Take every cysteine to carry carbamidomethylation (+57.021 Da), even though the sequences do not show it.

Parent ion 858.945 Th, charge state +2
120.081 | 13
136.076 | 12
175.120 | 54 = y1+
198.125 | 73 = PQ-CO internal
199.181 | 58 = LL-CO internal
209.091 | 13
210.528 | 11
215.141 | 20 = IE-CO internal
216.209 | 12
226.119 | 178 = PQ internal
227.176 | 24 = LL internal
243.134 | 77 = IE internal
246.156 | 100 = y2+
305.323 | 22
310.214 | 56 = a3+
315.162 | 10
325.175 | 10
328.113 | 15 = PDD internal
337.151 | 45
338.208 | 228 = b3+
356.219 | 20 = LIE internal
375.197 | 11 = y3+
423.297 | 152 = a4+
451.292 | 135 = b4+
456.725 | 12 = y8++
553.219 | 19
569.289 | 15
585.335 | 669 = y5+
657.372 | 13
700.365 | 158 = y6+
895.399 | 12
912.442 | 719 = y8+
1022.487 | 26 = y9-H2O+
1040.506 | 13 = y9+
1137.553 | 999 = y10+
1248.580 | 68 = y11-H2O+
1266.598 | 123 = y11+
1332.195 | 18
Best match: [Gln->pyro-Glu]-QLLIEPQPDDPLEAR
Confidence: confident
Modified residues: cyclisation to pyroglutamate on the N-terminus | Chemical formula: C76H121N19O26 | Matched intensity: 95% | Backbone bonds with an ion: 10 of 14 | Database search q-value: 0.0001 | Measured neutral mass: 1715.875 Da | Stretches of unproven order: Q1-L3, P8-D9, P11-L12

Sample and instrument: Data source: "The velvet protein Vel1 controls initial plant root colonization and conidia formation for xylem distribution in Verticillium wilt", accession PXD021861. This sample is of Verticillium dahliae JR2 origin. Sample details: strain: JR2; material: mycelium; medium: potato dextrose medium; time: 72 h growth; extract: GFP-Trap affinity pull-down. The digestion used trypsin. Measured on Q Exactive HF. Fragment m/z values are singly charged equivalents where a charge could be assigned, and as recorded otherwise.